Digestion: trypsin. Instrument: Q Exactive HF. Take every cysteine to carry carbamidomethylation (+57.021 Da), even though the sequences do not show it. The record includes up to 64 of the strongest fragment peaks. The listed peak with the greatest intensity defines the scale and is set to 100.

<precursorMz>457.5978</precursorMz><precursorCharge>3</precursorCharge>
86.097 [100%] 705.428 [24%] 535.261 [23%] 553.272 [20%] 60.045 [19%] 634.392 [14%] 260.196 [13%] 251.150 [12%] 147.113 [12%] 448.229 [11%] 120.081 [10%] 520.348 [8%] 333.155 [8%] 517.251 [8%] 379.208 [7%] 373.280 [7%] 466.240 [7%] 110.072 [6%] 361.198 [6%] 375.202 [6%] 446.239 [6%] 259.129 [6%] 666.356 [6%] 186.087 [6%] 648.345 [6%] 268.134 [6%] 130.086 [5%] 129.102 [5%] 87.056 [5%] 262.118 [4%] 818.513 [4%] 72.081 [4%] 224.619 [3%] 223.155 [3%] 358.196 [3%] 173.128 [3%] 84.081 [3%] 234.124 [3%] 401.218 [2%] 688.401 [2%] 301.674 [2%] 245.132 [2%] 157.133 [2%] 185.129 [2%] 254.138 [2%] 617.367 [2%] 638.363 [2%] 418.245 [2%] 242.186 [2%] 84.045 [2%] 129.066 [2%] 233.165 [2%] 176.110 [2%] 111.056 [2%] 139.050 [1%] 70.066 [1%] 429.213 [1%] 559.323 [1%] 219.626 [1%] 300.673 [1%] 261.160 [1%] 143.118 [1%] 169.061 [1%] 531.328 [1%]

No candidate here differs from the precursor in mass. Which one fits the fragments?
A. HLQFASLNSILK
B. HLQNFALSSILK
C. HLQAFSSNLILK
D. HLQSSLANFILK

Option D. Matched fragment ions of the b and y series: 6 for A, 6 for B, 6 for C and 13 for D.

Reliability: 0.99
Annotated peaks: Imm-S = 60.045, Imm-Q-NH3 = 84.045, Imm-K-NH3 = 84.081, Imm-L/I = 86.097, Imm-N = 87.056, Imm-H = 110.072, Imm-F = 120.081, y1-H2O = 129.102, y1-NH3 = 130.086, y1 = 147.113, int LA-CO = 157.133, int LA = 185.129, int AN = 186.087, a2 = 223.155, b4-H2O 2+ = 224.619, int FI-CO = 233.165, int NF-CO = 234.124, y2-H2O = 242.186, b2 = 251.150, y2 = 260.196, int FI = 261.160, int NF = 262.118, b5-H2O 2+ = 268.134, int ANF = 333.155, b3-H2O = 361.198, y3 = 373.280, int NFI = 375.202, b3 = 379.208, int LANF = 446.239, b4-H2O = 448.229, b4 = 466.240, y4 = 520.348, b5-H2O = 535.261, b5 = 553.272, y11 2+ = 617.367, y5 = 634.392, a6 = 638.363, b6-H2O = 648.345, b6 = 666.356, y6-NH3 = 688.401, y6 = 705.428, y7 = 818.513